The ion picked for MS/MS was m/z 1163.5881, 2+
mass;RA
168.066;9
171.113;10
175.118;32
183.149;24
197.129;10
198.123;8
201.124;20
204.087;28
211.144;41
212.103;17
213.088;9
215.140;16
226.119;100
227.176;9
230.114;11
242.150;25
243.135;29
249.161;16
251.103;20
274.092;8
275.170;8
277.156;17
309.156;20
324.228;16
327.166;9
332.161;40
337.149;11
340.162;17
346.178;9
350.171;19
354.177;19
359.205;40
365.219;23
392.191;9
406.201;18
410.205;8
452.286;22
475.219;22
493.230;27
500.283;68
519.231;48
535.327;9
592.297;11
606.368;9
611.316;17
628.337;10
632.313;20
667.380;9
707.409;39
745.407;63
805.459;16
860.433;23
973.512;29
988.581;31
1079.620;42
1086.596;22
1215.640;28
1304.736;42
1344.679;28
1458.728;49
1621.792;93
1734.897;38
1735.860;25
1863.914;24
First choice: VSYLEIYNEEILDLLC(+57.02)PSR (0.99)
Modifications: carbamidomethylation on C16 | Mass error: +2.3 ppm | Bonds covered: 15 of 18 | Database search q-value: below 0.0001 | Measured neutral mass: 2325.162 Da
Peak labels:
- 175.118: y1
- 332.161: b3-H2O
- 350.171: b3
- 359.205: y3
- 493.230: int(SYLE)
- 519.231: y4
- 592.297: b5
- 632.313: y5
- 745.407: y6
- 860.433: y7
- 973.512: y8
- 1086.596: y9
- 1215.640: y10
- 1344.679: y11
- 1458.728: y12
- 1621.792: y13
- 1863.914: y15

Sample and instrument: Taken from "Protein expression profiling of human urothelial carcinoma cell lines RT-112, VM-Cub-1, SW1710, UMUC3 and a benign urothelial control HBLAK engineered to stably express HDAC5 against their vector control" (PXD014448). The sample was obtained from Homo sapiens. Experimental condition: strain: UM-UC-3; material: cultured cells; genotype: HDAC5 overexpression (lentiviral); health: urothelial carcinoma; medium: DMEM GlutaMAX with 10% fetal calf serum. Digest: trypsin. The mass spectrometer used was Q Exactive, with HCD as the fragmentation method.